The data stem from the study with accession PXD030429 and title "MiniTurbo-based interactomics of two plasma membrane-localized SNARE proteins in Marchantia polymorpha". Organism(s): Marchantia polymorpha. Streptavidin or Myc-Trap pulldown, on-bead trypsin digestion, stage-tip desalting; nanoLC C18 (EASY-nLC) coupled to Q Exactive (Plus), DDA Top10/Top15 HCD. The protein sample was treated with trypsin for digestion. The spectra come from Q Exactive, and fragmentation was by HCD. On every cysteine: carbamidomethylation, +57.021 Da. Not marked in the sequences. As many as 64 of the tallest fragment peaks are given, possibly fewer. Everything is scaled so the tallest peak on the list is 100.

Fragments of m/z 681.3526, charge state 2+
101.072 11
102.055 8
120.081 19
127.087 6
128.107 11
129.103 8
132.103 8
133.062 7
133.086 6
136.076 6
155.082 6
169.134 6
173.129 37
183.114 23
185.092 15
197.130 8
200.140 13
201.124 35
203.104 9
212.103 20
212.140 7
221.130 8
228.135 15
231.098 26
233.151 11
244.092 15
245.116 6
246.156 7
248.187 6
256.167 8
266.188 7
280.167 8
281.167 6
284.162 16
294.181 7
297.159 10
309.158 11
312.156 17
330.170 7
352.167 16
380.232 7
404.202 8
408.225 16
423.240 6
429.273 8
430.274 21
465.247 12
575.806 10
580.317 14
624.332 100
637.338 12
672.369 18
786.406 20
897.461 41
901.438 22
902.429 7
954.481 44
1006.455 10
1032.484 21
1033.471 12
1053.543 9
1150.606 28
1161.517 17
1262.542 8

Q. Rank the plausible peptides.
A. GGPPVGPYGPPGPGR [near certain]

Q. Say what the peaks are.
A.
m/z 624.332: y13^2
m/z 954.481: y10
m/z 897.461: y9
m/z 1150.606: y12
m/z 212.103: b3
m/z 408.225: b5
m/z 580.317: y6
m/z 465.247: b6
m/z 637.338: y7
m/z 309.158: b4
m/z 575.806: y12^2
m/z 1053.543: y11
m/z 380.232: a5
m/z 294.181: internal PPV
m/z 136.076: imm. Y

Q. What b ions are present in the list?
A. b3, b4, b5 and b6.

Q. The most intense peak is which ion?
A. At m/z 624.332: y13^2, corresponding to the last 13 residues (PPVGPYGPPGPGR), charge 2+.

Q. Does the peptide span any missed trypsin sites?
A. It has none.

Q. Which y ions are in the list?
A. y6, y7, y9, y10, y11, y12 and y13.